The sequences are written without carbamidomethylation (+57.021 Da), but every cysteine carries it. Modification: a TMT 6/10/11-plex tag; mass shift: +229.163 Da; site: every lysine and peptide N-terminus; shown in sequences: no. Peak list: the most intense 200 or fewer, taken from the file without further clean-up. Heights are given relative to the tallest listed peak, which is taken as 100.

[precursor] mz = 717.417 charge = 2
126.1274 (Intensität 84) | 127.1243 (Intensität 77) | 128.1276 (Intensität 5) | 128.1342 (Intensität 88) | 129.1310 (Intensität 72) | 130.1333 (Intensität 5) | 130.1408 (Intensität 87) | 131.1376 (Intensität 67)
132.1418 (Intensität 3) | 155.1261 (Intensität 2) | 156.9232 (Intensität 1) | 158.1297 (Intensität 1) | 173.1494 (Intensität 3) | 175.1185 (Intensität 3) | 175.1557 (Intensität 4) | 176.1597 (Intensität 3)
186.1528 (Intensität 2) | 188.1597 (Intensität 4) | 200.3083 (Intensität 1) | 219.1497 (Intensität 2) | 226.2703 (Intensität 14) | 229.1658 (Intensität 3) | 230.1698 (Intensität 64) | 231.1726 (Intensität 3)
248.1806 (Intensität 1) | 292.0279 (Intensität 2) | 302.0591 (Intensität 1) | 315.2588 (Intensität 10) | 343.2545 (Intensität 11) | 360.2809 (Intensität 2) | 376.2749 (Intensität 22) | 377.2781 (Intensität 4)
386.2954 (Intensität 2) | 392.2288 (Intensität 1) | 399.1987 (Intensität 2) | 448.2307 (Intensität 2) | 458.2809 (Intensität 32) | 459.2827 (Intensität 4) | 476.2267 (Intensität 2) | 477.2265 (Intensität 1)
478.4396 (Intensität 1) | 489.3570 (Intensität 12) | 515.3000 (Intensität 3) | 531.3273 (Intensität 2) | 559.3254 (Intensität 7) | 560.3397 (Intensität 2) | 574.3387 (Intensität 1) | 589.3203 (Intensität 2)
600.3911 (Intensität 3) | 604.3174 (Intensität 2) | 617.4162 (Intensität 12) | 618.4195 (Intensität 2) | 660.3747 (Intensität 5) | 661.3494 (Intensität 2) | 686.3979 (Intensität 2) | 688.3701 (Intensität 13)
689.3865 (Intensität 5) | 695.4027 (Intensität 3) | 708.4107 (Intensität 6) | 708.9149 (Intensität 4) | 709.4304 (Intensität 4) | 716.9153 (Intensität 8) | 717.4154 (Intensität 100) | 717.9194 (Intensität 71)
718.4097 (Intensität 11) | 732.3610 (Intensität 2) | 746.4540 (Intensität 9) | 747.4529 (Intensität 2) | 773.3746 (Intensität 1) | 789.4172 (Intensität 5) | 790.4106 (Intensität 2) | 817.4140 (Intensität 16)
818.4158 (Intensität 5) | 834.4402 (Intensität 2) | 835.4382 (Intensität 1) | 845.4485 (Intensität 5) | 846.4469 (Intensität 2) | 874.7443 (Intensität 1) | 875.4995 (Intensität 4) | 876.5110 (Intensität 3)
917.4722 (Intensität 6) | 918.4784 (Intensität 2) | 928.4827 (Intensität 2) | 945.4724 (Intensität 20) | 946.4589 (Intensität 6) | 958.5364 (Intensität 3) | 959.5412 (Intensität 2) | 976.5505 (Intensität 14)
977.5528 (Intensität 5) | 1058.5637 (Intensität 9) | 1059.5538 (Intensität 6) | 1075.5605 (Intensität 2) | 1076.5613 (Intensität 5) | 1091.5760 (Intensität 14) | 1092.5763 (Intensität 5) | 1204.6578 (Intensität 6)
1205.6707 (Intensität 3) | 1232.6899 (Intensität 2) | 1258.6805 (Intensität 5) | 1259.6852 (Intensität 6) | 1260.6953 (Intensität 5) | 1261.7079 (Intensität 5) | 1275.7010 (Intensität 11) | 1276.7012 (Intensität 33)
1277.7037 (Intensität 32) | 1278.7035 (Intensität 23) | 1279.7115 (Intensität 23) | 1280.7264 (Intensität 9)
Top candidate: LDTEEQLK [almost certain]
Mods: only the fixed ones; Monoisotopic mass: 1432.8179 Da; Intensity explained: 76%; Cleavages seen: 7 of 7; Protein: Polyribonucleotide nucleotidyltransferase 1, mitochondrial (PNPT1, Q8TCS8); Stretches of unproven order: none
Peak annotations: 126.1274 (reporter), 127.1243 (reporter), 128.1276 (reporter), 128.1342 (reporter), 129.1310 (reporter), 130.1333 (reporter), 130.1408 (reporter), 131.1376 (reporter), 132.1418 (reporter 13C), 230.1698 (tag ion), 231.1726 (tag ion 13C), 315.2588 (a1), 343.2545 (b1), 376.2749 (y1), 377.2781 (y1 13C), 458.2809 (b2), 459.2827 (b2 13C), 489.3570 (y2), 531.3273 (a3), 559.3254 (b3), 600.3911 (y3-NH3), 617.4162 (y3), 618.4195 (y3 13C), 660.3747 (a4), 688.3701 (b4), 708.4107 (prec-H2O 2+), 708.9149 (prec-H2O 2+ 13C), 717.4154 (prec 2+), 717.9194 (prec 2+ 13C), 746.4540 (y4), 747.4529 (y4 13C), 789.4172 (a5), 817.4140 (b5), 818.4158 (b5 13C), 875.4995 (y5), 917.4722 (a6), 918.4784 (a6 13C), 945.4724 (b6), 958.5364 (y6-H2O), 959.5412 (y6-H2O 13C), 976.5505 (y6), 977.5528 (y6 13C), 1058.5637 (b7), 1091.5760 (y7), 1092.5763 (y7 13C)

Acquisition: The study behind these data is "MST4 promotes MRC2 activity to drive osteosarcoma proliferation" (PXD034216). The sample analysed here came from Homo sapiens. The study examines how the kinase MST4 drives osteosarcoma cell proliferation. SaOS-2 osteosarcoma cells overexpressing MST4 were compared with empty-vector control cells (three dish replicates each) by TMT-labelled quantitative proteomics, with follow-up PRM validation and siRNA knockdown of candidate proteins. Experimental condition: strain: SaOS-2; material: osteosarcoma cells; tmt mix: MST4 overexpression and empty vector control, three replicates each. The digest was prepared with trypsin. Acquisition details: instrument Orbitrap Fusion, fragmentation HCD.